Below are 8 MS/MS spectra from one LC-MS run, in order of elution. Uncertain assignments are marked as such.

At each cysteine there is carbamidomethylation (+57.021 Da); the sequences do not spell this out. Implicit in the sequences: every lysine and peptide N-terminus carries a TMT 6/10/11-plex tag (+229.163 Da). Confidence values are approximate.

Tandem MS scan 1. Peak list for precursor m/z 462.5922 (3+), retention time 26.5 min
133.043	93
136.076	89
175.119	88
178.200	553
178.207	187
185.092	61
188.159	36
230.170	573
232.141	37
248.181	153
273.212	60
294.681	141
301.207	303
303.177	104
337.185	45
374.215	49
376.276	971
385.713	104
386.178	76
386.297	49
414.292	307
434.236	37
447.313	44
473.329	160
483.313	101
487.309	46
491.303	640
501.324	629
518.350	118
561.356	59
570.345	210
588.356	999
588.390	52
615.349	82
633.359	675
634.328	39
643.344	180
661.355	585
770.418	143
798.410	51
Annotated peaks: 588.356 = y3, 376.276 = y1, 633.359 = a4, 491.303 = y2, 501.324 = b3, 661.355 = b4, 230.170 = intact tag, 414.292 = b2, 301.207 = b1, 570.345 = y3-H2O, 643.344 = b4-H2O, 473.329 = a3, 770.418 = a5, 294.681 = y3++, 483.313 = b3-H2O, 133.043 = imm C(cam), 273.212 = a1, 798.410 = b5, 386.297 = a2
Suggested sequence: ALSCHPDK
Certainty: 0.99
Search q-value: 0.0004
Protein match: DnaJ homolog subfamily C member 17 (Dnajc17, Q91WT4)

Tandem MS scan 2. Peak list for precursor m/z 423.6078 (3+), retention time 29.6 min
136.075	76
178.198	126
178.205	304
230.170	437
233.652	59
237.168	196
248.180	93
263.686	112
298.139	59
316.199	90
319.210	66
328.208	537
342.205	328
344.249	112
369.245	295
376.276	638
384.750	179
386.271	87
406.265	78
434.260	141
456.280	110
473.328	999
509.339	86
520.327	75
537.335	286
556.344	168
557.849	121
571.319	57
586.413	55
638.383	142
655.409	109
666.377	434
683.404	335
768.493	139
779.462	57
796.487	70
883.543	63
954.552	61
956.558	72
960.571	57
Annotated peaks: 473.328 = y2, 376.276 = y1, 230.170 = intact tag, 666.377 = b4-NH3, 683.404 = b4, 342.205 = b4++, 537.335 = b3-NH3, 237.168 = y2++, 768.493 = a5, 655.409 = a4, 386.271 = b1, 796.487 = b5, 883.543 = y6, 298.139 = PAE internal, 233.652 = b2-NH3++, 779.462 = b5-NH3, 586.413 = y3
Suggested sequence: RPAELPK
Certainty: 0.98
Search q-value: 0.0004
Protein match: GPI inositol-deacylase (Pgap1, Q3UUQ7)

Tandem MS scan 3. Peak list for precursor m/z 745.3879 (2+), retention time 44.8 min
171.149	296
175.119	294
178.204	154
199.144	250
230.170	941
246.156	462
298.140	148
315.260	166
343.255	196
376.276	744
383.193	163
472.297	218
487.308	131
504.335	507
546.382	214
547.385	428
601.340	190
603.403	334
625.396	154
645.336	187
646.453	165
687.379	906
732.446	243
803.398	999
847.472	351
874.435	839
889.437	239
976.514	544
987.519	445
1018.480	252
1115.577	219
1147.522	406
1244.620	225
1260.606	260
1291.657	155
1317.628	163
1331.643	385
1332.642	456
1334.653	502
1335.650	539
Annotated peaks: 803.398 = b5, 230.170 = intact tag, 687.379 = y6, 874.435 = b6, 246.156 = y2, 987.519 = b7, 1147.522 = y10, 175.119 = y1, 1018.480 = y9, 889.437 = y8, 1244.620 = b9, 1115.577 = b8, 472.297 = b2, 343.255 = b1, 601.340 = b3, 315.260 = a1
Suggested sequence: LEESDALQEAR
Certainty: 0.99
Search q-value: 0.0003
Protein match: Mitochondrial import inner membrane translocase subunit TIM44 (Timm44, O35857)

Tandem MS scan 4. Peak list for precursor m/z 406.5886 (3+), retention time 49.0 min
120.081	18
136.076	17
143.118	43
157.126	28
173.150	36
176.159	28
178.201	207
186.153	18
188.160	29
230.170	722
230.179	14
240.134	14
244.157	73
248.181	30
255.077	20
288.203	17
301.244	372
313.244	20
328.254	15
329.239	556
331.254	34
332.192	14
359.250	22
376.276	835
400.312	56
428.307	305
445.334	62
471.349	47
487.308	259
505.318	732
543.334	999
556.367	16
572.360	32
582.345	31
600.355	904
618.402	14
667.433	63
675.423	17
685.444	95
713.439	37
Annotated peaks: 543.334 = b3, 600.355 = b4, 376.276 = y1, 505.318 = y2, 230.170 = intact tag, 329.239 = b1, 301.244 = a1, 428.307 = b2, 487.308 = y2-H2O, 685.444 = a5, 244.157 = y2-H2O++, 400.312 = a2, 713.439 = b5, 572.360 = a4, 582.345 = b4-H2O, 359.250 = y1-NH3, 675.423 = y4, 618.402 = y3
Suggested sequence: VVDGLEK
Certainty: 0.99
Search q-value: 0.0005
Protein match: Catechol O-methyltransferase (Comt, O88587)

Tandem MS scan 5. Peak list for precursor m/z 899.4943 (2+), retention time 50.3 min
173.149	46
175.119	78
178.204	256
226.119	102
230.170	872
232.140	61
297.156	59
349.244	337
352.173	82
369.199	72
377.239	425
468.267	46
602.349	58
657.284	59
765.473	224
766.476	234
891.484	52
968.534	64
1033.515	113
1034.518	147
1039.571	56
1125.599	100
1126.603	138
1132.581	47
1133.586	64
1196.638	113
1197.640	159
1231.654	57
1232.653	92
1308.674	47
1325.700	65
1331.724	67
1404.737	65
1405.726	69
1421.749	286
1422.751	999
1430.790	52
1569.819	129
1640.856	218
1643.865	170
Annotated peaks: 230.170 = intact tag, 377.239 = b1, 349.244 = a1, 1421.749 = y14, 765.473 = y7, 1197.640 = y12 iso1, 1126.603 = y11 iso1, 1196.638 = y12, 1033.515 = b8, 1125.599 = y11, 352.173 = y3-NH3, 175.119 = y1, 369.199 = y3, 1133.586 = b9 iso1, 232.140 = y2, 297.156 = PQA internal, 602.349 = b3, 1231.654 = b10, 1132.581 = b9, 468.267 = y4
Suggested sequence: FPQASASDVVVVHGR
Certainty: 0.99
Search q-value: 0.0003
Protein match: 3-ketoacyl-CoA thiolase A, peroxisomal (Acaa1a, Q921H8)

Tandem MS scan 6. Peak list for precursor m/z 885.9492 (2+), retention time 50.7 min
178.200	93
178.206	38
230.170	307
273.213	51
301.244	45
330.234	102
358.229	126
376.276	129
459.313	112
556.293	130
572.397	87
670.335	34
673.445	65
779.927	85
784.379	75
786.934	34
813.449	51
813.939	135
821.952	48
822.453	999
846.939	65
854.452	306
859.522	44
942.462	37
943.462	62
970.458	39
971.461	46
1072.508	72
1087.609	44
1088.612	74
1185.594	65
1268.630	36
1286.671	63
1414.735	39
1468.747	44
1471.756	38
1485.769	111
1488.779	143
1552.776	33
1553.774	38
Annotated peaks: 230.170 = intact tag, 556.293 = b3-CH4SO, 376.276 = y1, 358.229 = b1, 459.313 = y2-CH4SO, 330.234 = a1, 572.397 = y3-CH4SO, 784.379 = b5-CH4SO, 673.445 = y4-CH4SO, 971.461 = b6-CH4SO iso1, 859.522 = y5-CH4SO, 1087.609 = y7-CH4SO, 970.458 = b6-CH4SO, 670.335 = b4-CH4SO
Suggested sequence: QM[+15.9949]DNNWTLM[+15.9949]K
Certainty: 0.60

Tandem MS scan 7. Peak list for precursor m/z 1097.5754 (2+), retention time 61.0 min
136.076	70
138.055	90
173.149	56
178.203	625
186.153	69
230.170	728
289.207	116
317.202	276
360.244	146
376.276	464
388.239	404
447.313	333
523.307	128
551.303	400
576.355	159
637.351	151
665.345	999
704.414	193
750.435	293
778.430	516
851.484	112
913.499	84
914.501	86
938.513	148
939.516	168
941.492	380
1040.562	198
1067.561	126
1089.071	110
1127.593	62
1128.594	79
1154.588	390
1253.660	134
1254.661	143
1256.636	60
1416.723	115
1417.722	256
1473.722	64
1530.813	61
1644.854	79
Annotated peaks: 665.345 = b4, 230.170 = intact tag, 778.430 = b5, 376.276 = y1, 388.239 = b2, 551.303 = b3, 1154.588 = y8, 941.492 = b6, 447.313 = y2, 750.435 = a5, 317.202 = b1, 1040.562 = b7, 704.414 = y4, 939.516 = y6 iso1, 576.355 = y3, 637.351 = a4, 938.513 = y6, 360.244 = a2, 1254.661 = y9 iso1, 1253.660 = y9, 523.307 = a3, 1067.561 = y7, 289.207 = a1, 1416.723 = y10, 851.484 = y5, 1089.071 = precursor-NH3++, 914.501 = a6 iso1, 913.499 = a6, 1128.594 = b8 iso1, 136.076 = imm Y, 1473.722 = b11-NH3, 1127.593 = b8, 1256.636 = b9
Suggested sequence: SAYNIYVSESFQEAK
Certainty: 0.99
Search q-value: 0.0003
Protein match: Transcription factor A, mitochondrial (Tfam, P40630)

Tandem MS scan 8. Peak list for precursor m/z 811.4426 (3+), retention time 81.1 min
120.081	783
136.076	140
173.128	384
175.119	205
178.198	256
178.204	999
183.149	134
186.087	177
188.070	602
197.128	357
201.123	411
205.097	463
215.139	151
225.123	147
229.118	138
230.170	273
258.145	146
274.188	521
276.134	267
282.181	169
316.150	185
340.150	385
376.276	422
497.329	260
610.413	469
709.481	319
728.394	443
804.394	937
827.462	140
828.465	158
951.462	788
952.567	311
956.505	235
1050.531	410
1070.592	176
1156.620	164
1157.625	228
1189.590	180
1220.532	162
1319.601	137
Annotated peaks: 804.394 = b6, 951.462 = b7, 120.081 = imm F, 274.188 = y2, 728.394 = y6, 1050.531 = b8, 230.170 = intact tag, 956.505 = y8, 1157.625 = y10 iso1, 175.119 = y1, 1156.620 = y10, 827.462 = y7
Suggested sequence: LSSGDDFVLLSLEVPLEDVR
Certainty: 0.90
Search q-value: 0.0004
Further peaks fit a co-eluting peptide: GPLLVQDVVFTDEM[+15.9949]AHFDR, charge 3, m/z 812.08; its peaks: 497.329 = b3, 610.413 = b4, 709.481 = b5, 952.567 = b7

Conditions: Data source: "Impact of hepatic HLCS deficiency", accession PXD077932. The sample was prepared from Mus musculus. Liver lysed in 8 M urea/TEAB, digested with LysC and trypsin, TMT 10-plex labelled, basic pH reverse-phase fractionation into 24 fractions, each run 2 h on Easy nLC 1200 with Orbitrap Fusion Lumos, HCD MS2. Sample conditions: run type: fraction series; material: liver; genotype: Hlcs floxed; time: 24 h fasted; tmt mix: eGFP-injected control and iCre-injected Hlcs liver knockout; fraction: 3. The protease here was trypsin. Acquisition details: instrument Orbitrap Fusion Lumos, fragmentation HCD.